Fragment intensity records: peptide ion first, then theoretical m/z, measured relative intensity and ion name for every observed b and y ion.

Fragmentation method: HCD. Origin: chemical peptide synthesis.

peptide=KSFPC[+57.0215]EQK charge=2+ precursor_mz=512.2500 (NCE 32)
```text
147.113 | 22.4% y1
216.134 | 20.4% b2
275.171 | 11.5% y2
363.203 | 17.0% b3
404.687 | 15.1% y6(2+)
564.245 | 7.9% y4
661.297 | 100.0% y5
749.329 | 13.1% b6
808.366 | 34.5% y6
877.387 | 8.2% b7
895.398 | 71.3% y7
```

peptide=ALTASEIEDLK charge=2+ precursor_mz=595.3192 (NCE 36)
```text
147.113 | 31.6% y1
185.128 | 91.9% b2
260.197 | 75.8% y2
286.176 | 29.8% b3
357.213 | 5.1% b4
375.224 | 41.7% y3
417.216 | 1.0% y7(2+)
444.245 | 1.6% b5
503.259 | 1.1% y9(2+)
504.266 | 43.3% y4
573.288 | 1.1% b6
617.350 | 44.4% y5
815.415 | 7.7% b8
833.425 | 100.0% y7
904.462 | 53.0% y8
1005.510 | 71.0% y9
1118.594 | 1.0% y10
```

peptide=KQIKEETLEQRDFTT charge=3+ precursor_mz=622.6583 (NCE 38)
```text
120.066 | 100.0% y1
221.113 | 17.4% y2
257.161 | 16.3% b2
314.195 | 1.4% b5(2+)
370.245 | 38.3% b3
378.716 | 2.3% b6(2+)
429.240 | 3.4% b7(2+)
498.340 | 7.6% b4
627.382 | 3.6% b5
639.310 | 11.7% y5
748.865 | 1.8% y12(2+)
749.897 | 16.6% b12(2+)
756.425 | 4.5% b6
767.368 | 34.0% y6
857.473 | 5.7% b7
896.411 | 42.1% y7
970.557 | 1.8% b8
1009.495 | 14.9% y8
1099.599 | 1.8% b9
1110.543 | 7.4% y9
1239.585 | 3.2% y10
1368.628 | 3.1% y11
```

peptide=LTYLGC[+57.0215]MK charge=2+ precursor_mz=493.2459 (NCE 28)
```text
147.113 | 4.4% y1
215.139 | 31.5% b2
278.153 | 4.0% y2
378.202 | 4.9% b3
386.180 | 9.1% y6(2+)
436.704 | 2.8% y7(2+)
438.184 | 2.9% y3
491.286 | 0.5% b4
495.205 | 48.2% y4
608.289 | 38.1% y5
771.353 | 100.0% y6
872.400 | 35.7% y7
```

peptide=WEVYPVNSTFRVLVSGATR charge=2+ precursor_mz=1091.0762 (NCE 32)
```text
175.119 | 36.0% y1
276.167 | 6.2% y2
316.129 | 100.0% b2
415.198 | 52.5% b3
491.257 | 11.8% y5
590.326 | 5.6% y6
647.367 | 6.5% y12(2+)
703.410 | 6.5% y7
802.449 | 45.8% y15(2+)
883.981 | 13.5% y16(2+)
933.515 | 72.6% y17(2+)
1603.891 | 9.2% y15
1690.895 | 6.0% b14
1777.927 | 8.3% b15
```

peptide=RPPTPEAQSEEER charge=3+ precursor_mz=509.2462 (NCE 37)
```text
175.119 | 25.7% y1
226.634 | 1.3% b4(2+)
254.161 | 22.6% b2
275.161 | 3.0% b5(2+)
304.162 | 35.6% y2
325.143 | 0.7% y5(2+)
339.682 | 4.9% b6(2+)
351.214 | 1.4% b3
375.201 | 8.4% b7(2+)
433.204 | 27.9% y3
439.230 | 2.5% b8(2+)
452.262 | 88.2% b4
537.739 | 1.7% y9(2+)
562.247 | 23.0% y4
649.279 | 100.0% y5
678.357 | 84.0% b6
749.394 | 26.5% b7
777.337 | 23.7% y6
848.374 | 24.5% y7
877.453 | 5.4% b8
977.417 | 7.3% y8
1074.470 | 2.5% y9
```

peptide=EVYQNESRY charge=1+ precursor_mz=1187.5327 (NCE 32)
```text
229.118 | 17.2% b2
338.182 | 10.1% y2
425.214 | 100.0% y3
520.240 | 10.2% b4
554.257 | 18.1% y4
634.283 | 20.2% b5
668.300 | 19.3% y5
763.326 | 17.3% b6
796.358 | 14.7% y6
959.422 | 9.6% y7
1006.459 | 70.4% b8
1058.490 | 61.0% y8
```

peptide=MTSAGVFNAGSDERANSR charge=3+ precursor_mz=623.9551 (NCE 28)
```text
175.119 | 1.5% y1
233.095 | 13.9% b2
262.151 | 0.4% y2
320.127 | 1.6% b3
366.691 | 5.1% y6(2+)
391.165 | 0.9% b4
448.186 | 1.1% b5
467.720 | 0.5% y8(2+)
496.231 | 3.8% y9(2+)
531.750 | 4.6% y10(2+)
547.254 | 0.5% b6
588.771 | 11.0% y11(2+)
603.332 | 0.8% y5
662.305 | 54.9% y12(2+)
694.323 | 0.7% b7
711.840 | 15.0% y13(2+)
732.375 | 4.1% y6
740.350 | 64.0% y14(2+)
775.869 | 30.3% y15(2+)
819.385 | 100.0% y16(2+)
847.402 | 0.3% y7
869.909 | 32.8% y17(2+)
879.403 | 0.4% b9
```

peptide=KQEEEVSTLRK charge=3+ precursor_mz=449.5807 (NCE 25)
```text
147.113 | 3.5% y1
208.653 | 0.9% y3(2+)
257.161 | 2.6% b2
258.127 | 0.6% b4(2+)
259.176 | 8.4% y4(2+)
302.692 | 37.8% y5(2+)
303.214 | 3.7% y2
322.648 | 7.4% b5(2+)
352.227 | 24.4% y6(2+)
372.182 | 1.8% b6(2+)
386.203 | 2.8% b3
415.698 | 5.7% b7(2+)
416.298 | 15.7% y3
416.748 | 3.6% y7(2+)
481.269 | 3.9% y8(2+)
515.246 | 12.9% b4
517.346 | 36.8% y4
545.791 | 16.0% y9(2+)
600.815 | 26.1% b10(2+)
604.378 | 100.0% y5
609.820 | 38.2% y10(2+)
644.289 | 80.8% b5
703.446 | 9.5% y6
743.357 | 18.6% b6
830.389 | 2.7% b7
832.489 | 1.6% y7
931.437 | 0.6% b8
961.531 | 1.5% y8
1090.574 | 0.4% y9
```

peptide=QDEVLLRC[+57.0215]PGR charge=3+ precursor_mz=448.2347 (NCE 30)
```text
165.100 | 0.7% y3(2+)
175.119 | 5.7% y1
232.140 | 0.4% y2
244.093 | 1.5% b2
245.116 | 0.4% y4(2+)
323.166 | 11.4% y5(2+)
329.193 | 8.8% y3
373.135 | 0.5% b3
379.708 | 37.4% y6(2+)
427.740 | 2.9% b7(2+)
436.250 | 100.0% y7(2+)
472.204 | 1.1% b4
485.784 | 46.6% y8(2+)
489.224 | 8.1% y4
550.306 | 39.7% y9(2+)
584.793 | 1.6% b10(2+)
585.288 | 2.1% b5
607.819 | 27.6% y10(2+)
698.372 | 1.2% b6
854.473 | 3.0% b7
```

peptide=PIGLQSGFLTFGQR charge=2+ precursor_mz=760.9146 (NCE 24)
```text
175.119 | 15.8% y1
211.144 | 58.4% b2
268.166 | 51.8% b3
303.178 | 3.8% y2
360.199 | 26.6% y3
381.250 | 69.0% b4
507.267 | 25.4% y4
509.308 | 55.3% b5
570.793 | 8.4% y10(2+)
596.340 | 23.0% b6
608.315 | 48.6% y5
627.336 | 3.7% y11(2+)
653.362 | 6.2% b7
655.846 | 14.6% y12(2+)
712.388 | 29.1% y13(2+)
721.399 | 38.4% y6
800.430 | 12.5% b8
868.468 | 20.2% y7
913.514 | 12.7% b9
925.489 | 53.6% y8
1012.521 | 100.0% y9
1014.562 | 7.7% b10
1140.580 | 80.0% y10
1161.630 | 3.4% b11
1253.664 | 12.9% y11
1310.685 | 97.4% y12
1346.710 | 3.8% b13
1423.769 | 4.1% y13
```